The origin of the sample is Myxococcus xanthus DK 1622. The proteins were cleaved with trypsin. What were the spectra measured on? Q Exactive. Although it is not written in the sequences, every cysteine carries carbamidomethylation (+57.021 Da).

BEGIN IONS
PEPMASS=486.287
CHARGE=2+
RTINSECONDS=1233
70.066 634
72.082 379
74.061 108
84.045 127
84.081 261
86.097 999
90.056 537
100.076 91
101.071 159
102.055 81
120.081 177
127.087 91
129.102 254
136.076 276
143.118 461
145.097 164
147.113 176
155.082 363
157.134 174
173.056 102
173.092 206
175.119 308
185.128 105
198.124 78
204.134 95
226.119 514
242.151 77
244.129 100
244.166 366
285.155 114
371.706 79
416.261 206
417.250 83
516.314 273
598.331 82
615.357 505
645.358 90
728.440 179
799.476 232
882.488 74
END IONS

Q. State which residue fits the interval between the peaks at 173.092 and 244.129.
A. The spacing of 71.037 matches alanine (A), whose residue mass is 71.037.

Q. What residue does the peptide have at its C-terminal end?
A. Arginine, i.e. R.

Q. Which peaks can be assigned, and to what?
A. 74.061: imm(T); 84.045: imm(Q-NH3); 86.097: imm(L/I); 101.071: imm(Q); 145.097: a2; 155.082: b2-H2O; 157.134: int. AL-CO; 173.092: b2; 175.119: y1; 185.128: int. AL; 226.119: b3-H2O; 242.151: int. LQ; 244.129: b3; 416.261: y4; 598.331: y6-NH3; 615.357: y6; 728.440: y7; 799.476: y8

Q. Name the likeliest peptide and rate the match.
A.
1. ATALQAGLAR (99%)